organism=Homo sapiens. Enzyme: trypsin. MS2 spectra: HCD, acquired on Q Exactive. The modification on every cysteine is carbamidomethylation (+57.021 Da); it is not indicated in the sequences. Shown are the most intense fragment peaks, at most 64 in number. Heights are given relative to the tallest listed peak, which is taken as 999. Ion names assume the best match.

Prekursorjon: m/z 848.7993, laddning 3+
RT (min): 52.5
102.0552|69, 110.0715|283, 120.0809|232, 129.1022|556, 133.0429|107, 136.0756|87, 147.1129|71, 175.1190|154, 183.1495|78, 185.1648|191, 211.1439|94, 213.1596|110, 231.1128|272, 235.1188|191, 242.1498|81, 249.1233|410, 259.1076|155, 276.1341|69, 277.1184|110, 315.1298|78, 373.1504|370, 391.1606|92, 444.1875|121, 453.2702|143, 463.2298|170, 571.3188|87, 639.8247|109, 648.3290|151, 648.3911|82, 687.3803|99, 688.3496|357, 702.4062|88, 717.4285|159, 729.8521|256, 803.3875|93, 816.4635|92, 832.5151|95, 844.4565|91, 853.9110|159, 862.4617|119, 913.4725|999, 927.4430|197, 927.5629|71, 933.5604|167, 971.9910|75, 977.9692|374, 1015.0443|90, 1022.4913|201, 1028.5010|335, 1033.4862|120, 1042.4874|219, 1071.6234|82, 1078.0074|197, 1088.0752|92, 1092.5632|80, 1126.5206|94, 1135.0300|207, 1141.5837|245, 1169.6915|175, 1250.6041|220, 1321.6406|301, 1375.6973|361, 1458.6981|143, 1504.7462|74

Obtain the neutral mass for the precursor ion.
2543.376 Da [(m/z − 1.00728) × 3].

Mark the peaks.
102.0552 imm(E), 110.0715 imm(H), 120.0809 imm(F), 175.1190 y1, 453.2702 internal PLLE, 463.2298 internal PHLD, 639.8247 y11++, 687.3803 y6, 688.3496 y12++, 702.4062 b12++, 717.4285 b6, 816.4635 b14++, 913.4725 y8, 927.5629 b8, 1028.5010 y9, 1088.0752 y19++, 1141.5837 y10, 1169.6915 b10, 1375.6973 y12, 1504.7462 y13

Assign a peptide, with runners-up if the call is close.
  KIQFTVPLLEPHLDPEAAEQIR - 0.99

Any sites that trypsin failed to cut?
n = 1; after K1.